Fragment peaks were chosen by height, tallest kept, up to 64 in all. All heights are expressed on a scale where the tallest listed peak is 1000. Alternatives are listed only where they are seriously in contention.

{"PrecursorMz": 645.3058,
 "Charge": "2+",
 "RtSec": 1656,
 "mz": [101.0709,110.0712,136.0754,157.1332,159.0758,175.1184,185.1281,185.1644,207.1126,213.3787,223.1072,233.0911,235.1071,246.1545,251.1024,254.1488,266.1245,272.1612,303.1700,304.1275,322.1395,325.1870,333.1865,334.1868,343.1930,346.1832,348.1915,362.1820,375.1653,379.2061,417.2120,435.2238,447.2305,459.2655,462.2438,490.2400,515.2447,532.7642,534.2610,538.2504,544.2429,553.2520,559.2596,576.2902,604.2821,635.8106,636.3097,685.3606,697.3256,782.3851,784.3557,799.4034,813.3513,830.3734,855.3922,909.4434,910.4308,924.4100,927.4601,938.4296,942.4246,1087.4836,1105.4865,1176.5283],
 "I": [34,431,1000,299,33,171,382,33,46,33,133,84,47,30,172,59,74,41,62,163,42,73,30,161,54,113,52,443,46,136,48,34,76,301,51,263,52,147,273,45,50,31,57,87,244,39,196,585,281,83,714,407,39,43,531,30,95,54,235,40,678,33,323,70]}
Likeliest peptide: LAYSASYSNSAR
Assignment confidence: 0.90
Modified residues: none; Theoretical neutral mass: 1288.6048 Da; Error: -6.0 ppm; Share of listed intensity explained: 57%; Precursor neutral mass: 1288.597 Da
Matched peaks: 136.0754: Y immonium, 157.1332: a(2), 159.0758: int SA, 175.1184: y(1), 185.1281: b(2), 207.1126: int AY-CO, 223.1072: int YS-CO, 233.0911: int YS-H2O, 235.1071: int AY, 246.1545: y(2), 251.1024: int YS, 304.1275: int AYS-H2O, 322.1395: int AYS, 333.1865: y(3), 348.1915: b(3), 417.2120: b(4)-H2O, 435.2238: b(4), 447.2305: y(4), 534.2610: y(5), 544.2429: y(10)-H2O^2, 553.2520: y(10)^2, 636.3097: prec-H2O^2, 697.3256: y(6), 784.3557: y(7), 855.3922: y(8), 924.4100: y(9)-H2O, 942.4246: y(9), 1087.4836: y(10)-H2O, 1105.4865: y(10), 1176.5283: y(11)

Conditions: Taxonomy: Maribacter sp. MAR_2009_72. Conditions of this sample: strain: MAR_2009_72 (DSM 29384); material: cells; medium: HaHa_100V with 0.3 g/L casamino acids; treatment: galactose; dose: 2 g/L; time: harvest at OD600 0.25. Digestion protease: trypsin. Spectra from Q Exactive HF, fragmentation method HCD.